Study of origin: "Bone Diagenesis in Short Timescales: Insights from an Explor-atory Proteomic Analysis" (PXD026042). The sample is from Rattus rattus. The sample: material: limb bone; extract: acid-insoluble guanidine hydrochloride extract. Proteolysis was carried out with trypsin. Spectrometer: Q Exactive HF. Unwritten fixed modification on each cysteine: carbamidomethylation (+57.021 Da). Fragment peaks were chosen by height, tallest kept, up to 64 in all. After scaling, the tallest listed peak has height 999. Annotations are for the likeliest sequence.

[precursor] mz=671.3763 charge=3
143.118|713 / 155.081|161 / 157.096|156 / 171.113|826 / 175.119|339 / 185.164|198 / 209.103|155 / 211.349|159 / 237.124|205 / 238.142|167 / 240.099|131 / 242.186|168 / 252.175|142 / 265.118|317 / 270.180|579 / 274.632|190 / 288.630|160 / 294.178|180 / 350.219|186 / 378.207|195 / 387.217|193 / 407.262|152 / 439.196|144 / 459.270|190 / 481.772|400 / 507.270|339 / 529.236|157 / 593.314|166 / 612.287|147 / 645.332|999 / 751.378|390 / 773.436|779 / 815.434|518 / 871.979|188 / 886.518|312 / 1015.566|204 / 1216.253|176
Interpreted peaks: y1 +R (175.119), y4 +GNI (459.270), y6 +GE (645.332), y7 +K (773.436), y7²⁺ (387.217), y8 +I (886.518), y9 +E (1015.566), y14²⁺ (751.378), y15²⁺ +K (815.434), y16²⁺ +L (871.979), b2 +AV (171.113), b3 +V (270.180), y7-H2O²⁺ (378.207), b3-H2O (252.175), a2 (143.118), a3 (242.186)
Candidate sequences: {"AVVLKGSNDLEIKGEGNIR": "confident"}
Modifications: none; Theoretical neutral mass: 2011.1062 Da; Error: +0.4 ppm; Matched intensity: 62%; Backbone bonds with an ion: 10 of 18; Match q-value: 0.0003; Neutral mass: 2011.107 Da; Order not shown by the fragments: A1-V2, G6-L10, G14-E15, G16-I18